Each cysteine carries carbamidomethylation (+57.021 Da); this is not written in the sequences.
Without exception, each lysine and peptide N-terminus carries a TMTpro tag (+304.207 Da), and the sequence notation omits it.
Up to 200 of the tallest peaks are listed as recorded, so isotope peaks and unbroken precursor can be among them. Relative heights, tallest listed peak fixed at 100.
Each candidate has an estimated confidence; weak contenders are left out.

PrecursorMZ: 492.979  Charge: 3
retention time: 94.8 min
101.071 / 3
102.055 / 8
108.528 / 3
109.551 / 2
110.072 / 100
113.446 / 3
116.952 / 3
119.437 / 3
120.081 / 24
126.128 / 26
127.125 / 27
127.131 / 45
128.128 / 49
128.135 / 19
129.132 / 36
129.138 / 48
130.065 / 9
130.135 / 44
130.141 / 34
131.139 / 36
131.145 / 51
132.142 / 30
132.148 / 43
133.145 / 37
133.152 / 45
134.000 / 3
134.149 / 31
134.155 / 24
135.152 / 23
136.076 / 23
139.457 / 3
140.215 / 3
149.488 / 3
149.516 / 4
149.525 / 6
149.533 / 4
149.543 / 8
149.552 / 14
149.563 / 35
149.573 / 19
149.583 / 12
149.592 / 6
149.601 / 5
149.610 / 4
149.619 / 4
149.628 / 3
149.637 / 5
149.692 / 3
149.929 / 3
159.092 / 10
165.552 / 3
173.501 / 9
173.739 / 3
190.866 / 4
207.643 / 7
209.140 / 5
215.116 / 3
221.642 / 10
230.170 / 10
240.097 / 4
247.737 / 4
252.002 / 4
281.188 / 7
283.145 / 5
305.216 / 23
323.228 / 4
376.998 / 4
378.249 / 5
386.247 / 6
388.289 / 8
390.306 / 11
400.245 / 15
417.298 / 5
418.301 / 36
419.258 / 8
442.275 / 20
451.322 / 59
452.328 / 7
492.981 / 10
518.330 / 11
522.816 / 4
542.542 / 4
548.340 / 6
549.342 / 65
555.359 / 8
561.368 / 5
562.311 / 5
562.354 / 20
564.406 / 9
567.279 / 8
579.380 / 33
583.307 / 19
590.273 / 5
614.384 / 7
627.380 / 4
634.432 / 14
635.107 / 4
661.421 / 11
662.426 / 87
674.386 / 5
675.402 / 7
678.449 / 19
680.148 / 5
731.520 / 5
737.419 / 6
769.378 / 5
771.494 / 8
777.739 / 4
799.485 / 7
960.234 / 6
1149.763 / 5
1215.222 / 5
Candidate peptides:
  LMLHVQK (prob. 98%)
Formula: C55[13C]14H119N13[15N]4O15S
Theoretical neutral mass: 1475.9143 Da
Backbone bonds with an ion: 6 of 6
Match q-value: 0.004
Species: Mus musculus
Observed mass: 1475.915 Da
Interpreted peaks:
m/z 451.322: y1
m/z 579.380: y2
m/z 678.449: y3
m/z 418.301: b1
m/z 549.342: b2
m/z 662.426: b3
m/z 799.485: b4
m/z 400.245: b4 2+
m/z 561.368: y2-H2O
m/z 562.354: y2-NH3
m/z 661.421: y3-NH3
m/z 390.306: a1
m/z 634.432: a3
m/z 771.494: a4
m/z 492.981: precursor 3+
m/z 101.071: Imm-Q
m/z 110.072: Imm-H
m/z 305.216: cleaved tag
m/z 126.128: reporter
m/z 127.125: reporter
m/z 127.131: reporter
m/z 128.128: reporter
m/z 128.135: reporter
m/z 129.132: reporter
m/z 129.138: reporter
m/z 130.135: reporter
m/z 130.141: reporter
m/z 131.139: reporter
m/z 131.145: reporter
m/z 132.142: reporter
m/z 132.148: reporter
m/z 133.145: reporter
m/z 133.152: reporter
m/z 134.149: reporter
m/z 134.155: reporter
m/z 135.152: reporter
m/z 452.328: y1 M+1

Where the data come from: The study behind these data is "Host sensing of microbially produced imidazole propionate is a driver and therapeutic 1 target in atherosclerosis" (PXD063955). This sample is of Mus musculus origin. The protease here was trypsin. Instrument used: Orbitrap Fusion. Fragmentation used: HCD.